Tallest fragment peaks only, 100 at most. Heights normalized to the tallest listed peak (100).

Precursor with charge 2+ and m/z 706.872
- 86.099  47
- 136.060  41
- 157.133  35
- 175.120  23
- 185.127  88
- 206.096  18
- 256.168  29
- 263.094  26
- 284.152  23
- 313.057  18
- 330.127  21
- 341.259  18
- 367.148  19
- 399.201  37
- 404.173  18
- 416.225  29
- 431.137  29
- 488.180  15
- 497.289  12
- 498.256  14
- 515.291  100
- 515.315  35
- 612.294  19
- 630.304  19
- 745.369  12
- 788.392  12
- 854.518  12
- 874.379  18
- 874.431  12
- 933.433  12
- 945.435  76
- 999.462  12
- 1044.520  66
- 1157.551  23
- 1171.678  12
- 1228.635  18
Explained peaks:
175.120	y1
416.225	y4
515.291	y5
874.379	y8
945.435	y9
1228.635	y12
185.127	b2
256.168	b3
399.201	y4-NH3
497.289	y5-H2O
157.133	a2
86.099	imm. L/I
Ranking: {"IAAIVAEDDVPSGR": "99%"}
PTMs: none | Elemental formula: C60H101N17O22 | Calculated mass: 1411.7307 Da | Cleavages seen: 7 of 13 | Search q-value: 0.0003 | Protein: Imidazolonepropionase (hutI, A6T6K7) | Residues: 42-55 | Observed mass: 1411.729 Da

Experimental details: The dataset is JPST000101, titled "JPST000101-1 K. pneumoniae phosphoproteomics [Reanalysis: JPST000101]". Sample species: Klebsiella pneumoniae. Recorded for this sample: extract: phosphopeptide enrichment. Digestion of the proteins employed trypsin. Acquisition instrument: TripleTOF 5600.